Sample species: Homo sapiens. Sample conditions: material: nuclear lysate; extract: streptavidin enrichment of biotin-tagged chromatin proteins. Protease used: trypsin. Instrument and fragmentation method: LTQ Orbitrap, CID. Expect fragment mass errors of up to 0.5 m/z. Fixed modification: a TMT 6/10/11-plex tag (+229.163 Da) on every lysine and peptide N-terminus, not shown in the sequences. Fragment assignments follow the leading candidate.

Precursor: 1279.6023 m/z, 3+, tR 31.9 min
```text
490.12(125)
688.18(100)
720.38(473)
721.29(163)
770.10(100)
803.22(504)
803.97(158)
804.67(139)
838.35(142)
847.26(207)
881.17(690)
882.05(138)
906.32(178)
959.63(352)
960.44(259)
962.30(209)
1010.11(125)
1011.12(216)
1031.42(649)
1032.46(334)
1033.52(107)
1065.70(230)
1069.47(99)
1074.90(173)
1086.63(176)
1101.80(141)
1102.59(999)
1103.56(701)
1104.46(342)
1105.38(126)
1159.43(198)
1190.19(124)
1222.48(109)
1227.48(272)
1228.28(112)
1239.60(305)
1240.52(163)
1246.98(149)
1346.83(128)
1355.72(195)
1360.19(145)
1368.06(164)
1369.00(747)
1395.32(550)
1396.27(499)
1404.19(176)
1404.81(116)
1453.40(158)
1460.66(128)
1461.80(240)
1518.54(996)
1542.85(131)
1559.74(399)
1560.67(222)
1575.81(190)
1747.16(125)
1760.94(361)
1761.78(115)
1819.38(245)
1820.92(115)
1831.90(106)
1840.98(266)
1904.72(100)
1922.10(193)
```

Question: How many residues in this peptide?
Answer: The peptide is 30 residues long.

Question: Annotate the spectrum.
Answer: 490.12 is y2 | 720.38 is y4 | 906.32 is y6 | 1102.59 is y8 | 1239.60 is y9 | 1820.92 is y14 | 959.63 is y15^2 | 1010.11 is y16^2 | 1074.90 is y17^2 | 1747.16 is y29^2 | 688.18 is b4 | 803.22 is b5 | 1031.42 is b7 | 1159.43 is b8 | 1101.80 is b18^2 | 1368.06 is b22^2 | 721.29 is y4 iso1 | 1032.46 is b7 iso1 | 1103.56 is y8 iso1 | 1240.52 is y9 iso1

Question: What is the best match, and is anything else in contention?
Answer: DELTDLDQSNVTEETPEGEEHHPVADTENK
Confidence: 0.99

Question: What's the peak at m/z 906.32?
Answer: The ion at m/z 906.32 is y6, corresponding to the last 6 residues (ADTENK), charge 1+.